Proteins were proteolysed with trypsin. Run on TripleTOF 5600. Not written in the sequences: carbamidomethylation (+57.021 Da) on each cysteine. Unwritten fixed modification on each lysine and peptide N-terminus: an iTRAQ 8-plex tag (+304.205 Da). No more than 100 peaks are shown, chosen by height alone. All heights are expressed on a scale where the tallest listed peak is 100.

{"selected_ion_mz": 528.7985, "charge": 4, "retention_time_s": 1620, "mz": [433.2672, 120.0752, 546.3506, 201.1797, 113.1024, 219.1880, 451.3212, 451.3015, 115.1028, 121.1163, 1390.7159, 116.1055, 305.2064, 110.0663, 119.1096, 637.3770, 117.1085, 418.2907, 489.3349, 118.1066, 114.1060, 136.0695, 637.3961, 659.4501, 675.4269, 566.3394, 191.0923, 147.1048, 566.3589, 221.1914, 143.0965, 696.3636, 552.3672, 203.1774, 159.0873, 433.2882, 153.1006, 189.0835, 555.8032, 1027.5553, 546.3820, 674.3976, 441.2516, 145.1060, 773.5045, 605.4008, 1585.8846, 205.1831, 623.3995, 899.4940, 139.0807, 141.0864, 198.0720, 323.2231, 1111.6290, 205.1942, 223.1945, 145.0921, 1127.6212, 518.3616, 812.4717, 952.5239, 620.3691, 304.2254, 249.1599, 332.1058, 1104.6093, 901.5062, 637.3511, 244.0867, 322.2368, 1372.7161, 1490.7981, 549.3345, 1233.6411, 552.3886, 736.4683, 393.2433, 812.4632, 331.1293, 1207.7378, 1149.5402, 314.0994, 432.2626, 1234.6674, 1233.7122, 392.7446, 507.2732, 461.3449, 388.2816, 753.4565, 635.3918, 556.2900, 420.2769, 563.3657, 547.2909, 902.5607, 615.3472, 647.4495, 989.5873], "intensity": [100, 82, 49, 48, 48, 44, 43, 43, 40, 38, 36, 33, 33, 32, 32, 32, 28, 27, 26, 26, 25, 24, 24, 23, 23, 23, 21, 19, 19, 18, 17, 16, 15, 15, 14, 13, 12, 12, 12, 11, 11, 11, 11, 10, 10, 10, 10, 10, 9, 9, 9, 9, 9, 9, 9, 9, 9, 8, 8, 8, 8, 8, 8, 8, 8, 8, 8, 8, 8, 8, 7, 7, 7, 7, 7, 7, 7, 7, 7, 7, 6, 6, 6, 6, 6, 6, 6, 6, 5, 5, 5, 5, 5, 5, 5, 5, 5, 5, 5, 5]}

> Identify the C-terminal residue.
K = lysine.

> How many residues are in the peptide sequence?
Its length is 14 residues.

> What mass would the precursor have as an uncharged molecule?
It is 2111.165 Da, since (m/z − 1.00728) × 4 gives that value.

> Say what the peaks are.
451.3212 (y1) | 552.3672 (y2) | 623.3995 (y3) | 418.2907 (b1) | 489.3349 (b2) | 812.4717 (b4) | 899.4940 (b5) | 1027.5553 (b7) | 1390.7159 (b10) | 605.4008 (y3-18) | 441.2516 (b5-18^2+) | 952.5239 (b6-18) | 555.8032 (b8-18^2+) | 1372.7161 (b10-18) | 461.3449 (a2) | 113.1024 (reporter) | 114.1060 (reporter) | 115.1028 (reporter) | 116.1055 (reporter) | 117.1085 (reporter) | 118.1066 (reporter) | 119.1096 (reporter) | 121.1163 (reporter)

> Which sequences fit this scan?
1. LAWHSAGTFDVATK - secure, 99%